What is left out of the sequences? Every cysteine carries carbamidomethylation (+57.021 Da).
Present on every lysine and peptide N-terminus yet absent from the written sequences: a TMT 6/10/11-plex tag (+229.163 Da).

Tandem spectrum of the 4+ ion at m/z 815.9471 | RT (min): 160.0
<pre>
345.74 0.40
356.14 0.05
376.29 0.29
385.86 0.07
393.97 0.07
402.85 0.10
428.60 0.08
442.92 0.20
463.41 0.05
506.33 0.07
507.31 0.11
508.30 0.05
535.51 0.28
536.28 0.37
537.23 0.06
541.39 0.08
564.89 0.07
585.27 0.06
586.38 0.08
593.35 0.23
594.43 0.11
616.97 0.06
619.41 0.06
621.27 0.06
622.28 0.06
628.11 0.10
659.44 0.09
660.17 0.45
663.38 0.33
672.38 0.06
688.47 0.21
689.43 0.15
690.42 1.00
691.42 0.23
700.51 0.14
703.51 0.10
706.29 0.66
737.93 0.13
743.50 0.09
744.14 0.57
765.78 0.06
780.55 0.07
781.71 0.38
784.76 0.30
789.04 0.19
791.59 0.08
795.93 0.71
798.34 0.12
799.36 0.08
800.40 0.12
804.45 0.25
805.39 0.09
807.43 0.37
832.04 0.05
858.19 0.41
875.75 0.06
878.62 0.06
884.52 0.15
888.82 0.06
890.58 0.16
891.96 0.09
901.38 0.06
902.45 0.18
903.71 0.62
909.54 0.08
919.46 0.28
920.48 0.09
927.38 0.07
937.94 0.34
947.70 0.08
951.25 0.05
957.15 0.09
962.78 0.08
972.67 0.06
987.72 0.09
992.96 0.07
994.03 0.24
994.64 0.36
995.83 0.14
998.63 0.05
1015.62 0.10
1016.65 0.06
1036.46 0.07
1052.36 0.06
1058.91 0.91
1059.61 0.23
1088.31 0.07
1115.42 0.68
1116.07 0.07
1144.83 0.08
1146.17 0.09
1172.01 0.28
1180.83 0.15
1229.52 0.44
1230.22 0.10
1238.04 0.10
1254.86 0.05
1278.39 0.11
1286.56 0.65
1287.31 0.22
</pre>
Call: VVLM[Oxidation]PVNAGQPLHASNIELLDNPGCK - 99%
Elemental formula: C137[13C]8H240N36[15N]2O42S2 | Calculated monoisotopic mass: 3259.7463 Da | Precursor mass error: +4.0 ppm | Matched intensity: 42% | Bond coverage: 15 of 25 | Species: Homo sapiens | Stretches of unproven order: V1-L3, P5-V6, A8-Q10, P11-N16
Ion assignments: y4++ (345.74) | y1 (376.29) | y5++ (402.85) | y2 (536.28) | y2 isotope (537.23) | b3 (541.39) | y3 (593.35) | y3 isotope (594.43) | y4-H2O (672.38) | b4 (688.47) | y4 (690.42) | y4 isotope (691.42) | y5 (804.45) | y5 isotope (805.39) | b6 (884.52) | y6-NH3 (902.45) | y6 (919.46) | y6 isotope (920.48) | b16++ (937.94) | b17++ (994.03) | b7 (998.63) | b18++ (1058.91) | b19++ (1115.42) | b20++ (1172.01) | b21++ (1229.52) | b10 (1254.86) | b22++ (1286.56)

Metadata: The sample analysed here came from Homo sapiens. Sample conditions: run type: fraction series; strain: Jurkat; material: cells; health: T-cell acute lymphoblastic leukemia cell line; time: 4 hours; tmt channels: vehicle (DMSO) x3, ALV1 1 µM, ALV2 1 µM; fraction: 8. Digestion protease: trypsin. Mass spectrometer: Orbitrap Fusion Lumos. Fragmentation method: CID. Expect fragment mass errors of up to 0.5 m/z.